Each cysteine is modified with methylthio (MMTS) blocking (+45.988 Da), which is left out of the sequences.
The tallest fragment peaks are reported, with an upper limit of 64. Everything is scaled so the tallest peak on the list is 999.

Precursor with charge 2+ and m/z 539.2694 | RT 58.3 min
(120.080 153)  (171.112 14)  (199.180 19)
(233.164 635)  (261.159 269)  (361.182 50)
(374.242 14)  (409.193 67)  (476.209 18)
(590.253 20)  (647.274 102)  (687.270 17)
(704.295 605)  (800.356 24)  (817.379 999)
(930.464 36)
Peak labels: y3+ +EGR at 361.182, y4+ +D at 476.209, y5+ +N at 590.253, y6+ +G at 647.274, y7+ +G at 704.295, y8+ +L at 817.379, y8++ at 409.193, y9+ +I at 930.464, b2+ +FI at 261.159, b3+ +L at 374.242, y7-NH3+ at 687.270, y8-NH3+ at 800.356, a2+ at 233.164, internal LG at 171.112, imm F at 120.080
Candidate sequences:
1. FILGGNDEGR | 65%
2. FILGGNDDAR | 25%
Another sequence also explains some of the peaks.
Precursor neutral mass: 1076.524 Da

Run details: The sample was digested using trypsin. Instrument used: LTQ Orbitrap Elite.